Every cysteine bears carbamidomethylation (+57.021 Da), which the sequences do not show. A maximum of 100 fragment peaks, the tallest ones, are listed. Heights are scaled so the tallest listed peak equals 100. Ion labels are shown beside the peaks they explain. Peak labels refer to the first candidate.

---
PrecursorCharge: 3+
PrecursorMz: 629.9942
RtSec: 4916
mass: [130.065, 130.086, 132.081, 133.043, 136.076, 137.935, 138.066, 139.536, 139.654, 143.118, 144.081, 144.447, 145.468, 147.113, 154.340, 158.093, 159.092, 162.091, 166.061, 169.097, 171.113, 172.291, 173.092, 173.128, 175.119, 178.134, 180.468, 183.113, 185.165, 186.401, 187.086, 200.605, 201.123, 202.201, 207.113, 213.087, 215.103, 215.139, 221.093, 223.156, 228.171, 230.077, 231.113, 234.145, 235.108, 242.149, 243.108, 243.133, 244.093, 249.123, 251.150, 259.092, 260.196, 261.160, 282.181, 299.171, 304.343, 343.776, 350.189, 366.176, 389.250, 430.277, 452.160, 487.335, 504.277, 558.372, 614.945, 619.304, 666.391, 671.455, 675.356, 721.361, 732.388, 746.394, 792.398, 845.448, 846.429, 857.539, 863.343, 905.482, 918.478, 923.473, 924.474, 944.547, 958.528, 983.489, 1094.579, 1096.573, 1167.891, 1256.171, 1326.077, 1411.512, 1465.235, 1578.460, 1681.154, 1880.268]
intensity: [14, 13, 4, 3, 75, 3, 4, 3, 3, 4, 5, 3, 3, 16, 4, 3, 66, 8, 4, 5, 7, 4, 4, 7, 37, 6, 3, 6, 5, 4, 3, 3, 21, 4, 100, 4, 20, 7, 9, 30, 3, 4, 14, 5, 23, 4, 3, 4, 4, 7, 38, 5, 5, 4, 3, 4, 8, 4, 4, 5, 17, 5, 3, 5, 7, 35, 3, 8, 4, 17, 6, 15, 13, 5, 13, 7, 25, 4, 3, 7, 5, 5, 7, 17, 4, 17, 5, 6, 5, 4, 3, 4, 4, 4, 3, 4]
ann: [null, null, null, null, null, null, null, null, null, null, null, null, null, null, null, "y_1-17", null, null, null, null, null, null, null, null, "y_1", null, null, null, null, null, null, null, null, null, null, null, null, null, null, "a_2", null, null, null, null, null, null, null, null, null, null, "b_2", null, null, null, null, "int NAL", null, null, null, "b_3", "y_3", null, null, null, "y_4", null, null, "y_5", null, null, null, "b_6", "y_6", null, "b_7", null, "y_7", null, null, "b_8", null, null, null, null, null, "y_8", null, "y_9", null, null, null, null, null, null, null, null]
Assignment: HLDLQNALHNLDDLTR - 99%
Mods: none
Molecular formula: C80H130N26O27
Monoisotopic mass: 1886.9599 Da
Intensity explained: 25%
Backbone bonds with an ion: 11 of 15
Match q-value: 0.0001
Order not fixed by the main ion series: H1-L2, L4-N6, L14-T15

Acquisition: The protein sample was treated with trypsin for digestion. MS/MS acquired on Q Exactive.